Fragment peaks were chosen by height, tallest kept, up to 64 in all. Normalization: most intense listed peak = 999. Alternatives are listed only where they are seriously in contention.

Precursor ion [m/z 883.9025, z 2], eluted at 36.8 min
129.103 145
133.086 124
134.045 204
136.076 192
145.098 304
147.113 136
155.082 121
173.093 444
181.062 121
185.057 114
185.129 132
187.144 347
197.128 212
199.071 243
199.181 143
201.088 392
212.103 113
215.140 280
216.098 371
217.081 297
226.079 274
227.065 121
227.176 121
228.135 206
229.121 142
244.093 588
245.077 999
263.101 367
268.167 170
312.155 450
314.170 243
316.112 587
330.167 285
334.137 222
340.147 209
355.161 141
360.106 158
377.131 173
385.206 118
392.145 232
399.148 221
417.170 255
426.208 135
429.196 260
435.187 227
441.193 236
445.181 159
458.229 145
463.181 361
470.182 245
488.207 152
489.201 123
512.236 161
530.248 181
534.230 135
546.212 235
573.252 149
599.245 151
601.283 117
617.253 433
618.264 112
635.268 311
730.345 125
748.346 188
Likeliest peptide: TAFDEAIAELDTLNED [0.75]; something else [0.25]
Neutral mass: 1765.790 Da
Fragment assignments:
* 245.077 = y2-H2O
* 316.112 = internal-DEA
* 312.155 = internal-LDT-H2O
* 173.093 = b2
* 617.253 = b6-H2O
* 463.181 = internal-AFDE
* 635.268 = b6
* 145.098 = a2
* 330.167 = internal-LDT
* 429.196 = internal-DEAI
* 314.170 = internal-EAI
* 392.145 = internal-FDE
* 435.187 = b4
* 134.045 = y1
* 748.346 = b7
* 377.131 = y3
* 360.106 = y3-NH3
* 573.252 = y5-H2O
* 458.229 = internal-TLNE
* 730.345 = b7-H2O
* 155.082 = b2-H2O
* 385.206 = internal-EAIA

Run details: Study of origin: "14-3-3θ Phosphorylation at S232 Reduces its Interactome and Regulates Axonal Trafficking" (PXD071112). The biological material was derived from Mus musculus. Conditions of this sample: material: cerebral cortex; genotype: Cre control; sex: male; time: 3 months of age; extract: anti-14-3-3θ immunoprecipitation. The peptides come from proteins digested with trypsin. The instrument in this experiment was LTQ Orbitrap Velos; ions were fragmented by HCD.